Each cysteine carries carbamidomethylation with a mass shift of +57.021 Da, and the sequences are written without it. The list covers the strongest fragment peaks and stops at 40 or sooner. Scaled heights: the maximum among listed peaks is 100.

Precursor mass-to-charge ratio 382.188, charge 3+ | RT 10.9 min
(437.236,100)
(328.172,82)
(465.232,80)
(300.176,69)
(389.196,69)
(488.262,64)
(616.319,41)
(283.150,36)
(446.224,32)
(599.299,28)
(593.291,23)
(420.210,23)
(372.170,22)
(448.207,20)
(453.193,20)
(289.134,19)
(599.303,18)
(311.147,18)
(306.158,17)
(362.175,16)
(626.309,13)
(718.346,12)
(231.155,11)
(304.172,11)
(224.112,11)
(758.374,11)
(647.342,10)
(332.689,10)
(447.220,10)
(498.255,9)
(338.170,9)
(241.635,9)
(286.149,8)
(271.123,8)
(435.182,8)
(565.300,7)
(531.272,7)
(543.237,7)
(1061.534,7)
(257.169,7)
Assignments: {"306.158": "y(2)", "453.193": "y(3)", "328.172": "b(3)", "465.232": "b(4)", "593.291": "b(5)", "289.134": "y(2)-NH3", "389.196": "y(3)-CH4SO", "435.182": "y(3)-H2O", "488.262": "y(4)-CH4SO", "616.319": "y(5)-CH4SO", "311.147": "b(3)-NH3", "447.220": "b(4)-H2O", "448.207": "b(4)-NH3", "224.112": "b(4)-H2O++", "338.170": "b(6)-NH3++", "300.176": "a(3)", "437.236": "a(4)"}
Call: RGNHQVM[Oxidation]MR (prob. 0.98)
Formula: C44H77N19O13S2
Calculated monoisotopic mass: 1143.5390 Da
Intensity explained: 67%
Bonds covered: 5 of 8
Observed mass: 1143.542 Da

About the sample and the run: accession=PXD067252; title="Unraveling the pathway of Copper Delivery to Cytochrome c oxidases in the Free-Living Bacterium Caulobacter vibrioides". Sampled organism(s): Caulobacter vibrioides NA1000. Conditions of this sample: strain: NA1000; material: whole cells. The digesting enzyme was trypsin. What were the spectra measured on? timsTOF Pro.